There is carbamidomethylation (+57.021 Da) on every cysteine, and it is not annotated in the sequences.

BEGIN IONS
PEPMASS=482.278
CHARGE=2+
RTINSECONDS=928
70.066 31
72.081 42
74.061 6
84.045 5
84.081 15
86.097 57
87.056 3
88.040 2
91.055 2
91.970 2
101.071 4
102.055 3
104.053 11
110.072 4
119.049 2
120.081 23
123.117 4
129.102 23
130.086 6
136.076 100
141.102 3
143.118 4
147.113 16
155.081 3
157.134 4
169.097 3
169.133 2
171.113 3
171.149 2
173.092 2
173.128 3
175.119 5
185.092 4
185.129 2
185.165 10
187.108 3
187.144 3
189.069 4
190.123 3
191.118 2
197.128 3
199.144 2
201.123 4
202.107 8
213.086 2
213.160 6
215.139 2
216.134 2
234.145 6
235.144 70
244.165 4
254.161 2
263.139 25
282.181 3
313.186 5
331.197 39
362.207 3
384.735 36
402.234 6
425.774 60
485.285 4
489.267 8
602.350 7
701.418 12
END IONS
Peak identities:
ion	m/z
y1	147.113
y2	234.145
y3	331.197
y4	402.234
y5	489.267
y6	602.350
y7	701.418
b2	263.139
b3	362.207
y1-H2O	129.102
y1-NH3	130.086
y2-H2O	216.134
y3-H2O	313.186
a2	235.144
int(AP-CO)	141.102
int(AP)	169.097
int(VV-CO)	171.149
int(LS-CO)	173.128
int(PS)	185.092
int(VL-CO)	185.165
int(VV)	199.144
int(LS)	201.123
int(VL)	213.160
imm. P	70.066
imm. V	72.081
imm. K-NH3	84.081
imm. L/I	86.097
imm. Y	136.076
Putative peptide: YVVLSAPSK
Confidence in the match: secure
Also possible: none close
Modifications: none
Molecular formula: C45H74N10O13
Calculated monoisotopic mass: 962.5437 Da
Intensity explained: 69%
Bond coverage: 7 of 8
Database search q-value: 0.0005
Order not shown by the fragments: Y1-V2

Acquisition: Proteins were subjected to digestion with trypsin. Mass spectrometer Q Exactive, fragmentation HCD.